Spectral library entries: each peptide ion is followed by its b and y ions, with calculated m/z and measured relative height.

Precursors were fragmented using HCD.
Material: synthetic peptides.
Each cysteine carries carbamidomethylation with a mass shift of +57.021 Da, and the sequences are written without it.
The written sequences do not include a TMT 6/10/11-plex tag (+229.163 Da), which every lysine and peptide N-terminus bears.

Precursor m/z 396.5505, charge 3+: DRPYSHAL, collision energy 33
• x=493.256 y=100 "b6^2"
• x=424.727 y=45 "b5^2"
• x=132.102 y=22 "y1"
• x=203.139 y=13 "y2"
• x=528.775 y=11 "b7^2"
• x=251.153 y=9 "b2^2"
• x=345.197 y=6 "b1"
• x=381.211 y=6 "b4^2"
• x=848.446 y=4 "b5"
• x=340.198 y=2 "y3"
• x=427.230 y=2 "y4"
• x=501.298 y=2 "b2"

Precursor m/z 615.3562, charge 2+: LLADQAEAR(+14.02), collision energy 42
• x=260.172 y=100 "y2"
• x=189.135 y=78 "y1"
• x=642.402 y=73 "b4"
• x=343.254 y=72 "b1"
• x=588.310 y=61 "y5"
• x=456.338 y=41 "b2"
• x=770.461 y=37 "b5"
• x=527.375 y=28 "b3"
• x=887.458 y=24 "y8"
• x=841.498 y=22 "b6"
• x=774.374 y=17 "y7"
• x=970.541 y=15 "b7"
• x=703.337 y=8 "y6"
• x=460.251 y=6 "y4"
• x=389.214 y=3 "y3"
• x=1041.578 y=3 "b8"

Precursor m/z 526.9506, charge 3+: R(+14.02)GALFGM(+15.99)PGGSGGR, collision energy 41
• x=587.290 y=100 "y7"
• x=490.237 y=79 "y6"
• x=423.263 y=55 "b6^2"
• x=294.148 y=44 "y7^2"
• x=433.215 y=25 "y5"
• x=845.519 y=23 "b6"
• x=394.753 y=21 "b5^2"
• x=175.119 y=15 "y1"
• x=641.430 y=12 "b4"
• x=321.218 y=10 "b4^2"
• x=264.676 y=8 "b3^2"
• x=289.162 y=7 "y3"
• x=376.194 y=7 "y4"
• x=496.781 y=5 "b7^2"
• x=528.346 y=5 "b3"
• x=788.498 y=4 "b5"
• x=229.158 y=3 "b2^2"
• x=400.287 y=3 "b1"
• x=200.647 y=2 "b1^2"
• x=232.140 y=2 "y2"
• x=457.308 y=1 "b2"
• x=992.555 y=1 "b7"

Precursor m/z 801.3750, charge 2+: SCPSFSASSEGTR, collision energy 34
• x=1125.517 y=100 "y11"
• x=477.233 y=79 "b2"
• x=333.188 y=70 "y3"
• x=317.202 y=51 "b1"
• x=175.119 y=33 "y1"
• x=794.364 y=26 "y8"
• x=1269.562 y=26 "b10"
• x=1285.548 y=25 "y12"
• x=661.318 y=20 "b4"
• x=808.386 y=19 "b5"
• x=966.455 y=18 "b7"
• x=895.418 y=17 "b6"
• x=941.432 y=15 "y9"
• x=1053.487 y=15 "b8"
• x=1427.631 y=11 "b12"
• x=707.332 y=9 "y7"
• x=1140.519 y=9 "b9"
• x=636.295 y=7 "y6"
• x=1028.464 y=7 "y10"
• x=462.231 y=6 "y4"
• x=1326.583 y=5 "b11"
• x=549.263 y=4 "y5"
• x=276.167 y=3 "y2"
• x=574.286 y=3 "b3"

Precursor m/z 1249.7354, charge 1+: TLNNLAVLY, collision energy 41
• x=672.388 y=100 "b4"
• x=558.345 y=57 "b3"
• x=331.218 y=53 "b1"
• x=785.472 y=41 "b5"
• x=444.302 y=28 "b2"
• x=856.509 y=21 "b6"
• x=955.577 y=2 "b7"